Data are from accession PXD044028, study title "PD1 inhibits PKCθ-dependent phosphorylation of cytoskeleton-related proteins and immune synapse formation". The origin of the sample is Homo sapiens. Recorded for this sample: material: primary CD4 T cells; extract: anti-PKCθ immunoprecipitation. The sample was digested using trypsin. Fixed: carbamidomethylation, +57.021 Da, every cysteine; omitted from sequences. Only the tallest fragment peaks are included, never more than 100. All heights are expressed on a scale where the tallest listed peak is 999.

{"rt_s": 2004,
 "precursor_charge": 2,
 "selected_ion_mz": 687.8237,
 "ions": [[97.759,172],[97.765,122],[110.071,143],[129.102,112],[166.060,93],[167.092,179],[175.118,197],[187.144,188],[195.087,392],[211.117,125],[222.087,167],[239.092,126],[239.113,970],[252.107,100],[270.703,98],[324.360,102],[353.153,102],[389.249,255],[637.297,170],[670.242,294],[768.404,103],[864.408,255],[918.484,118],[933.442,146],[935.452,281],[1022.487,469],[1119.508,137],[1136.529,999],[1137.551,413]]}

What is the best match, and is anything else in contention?
THNSASWSDTLR
Probability correct: 99%

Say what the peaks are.
m/z 110.071: imm H
m/z 175.118: y_1
m/z 211.117: a_2
m/z 239.113: b_2
m/z 252.107: int HN
m/z 353.153: b_3
m/z 389.249: y_3
m/z 637.297: y_11^2+
m/z 864.408: y_7
m/z 935.452: y_8
m/z 1022.487: y_9
m/z 1119.508: y_10-NH3
m/z 1136.529: y_10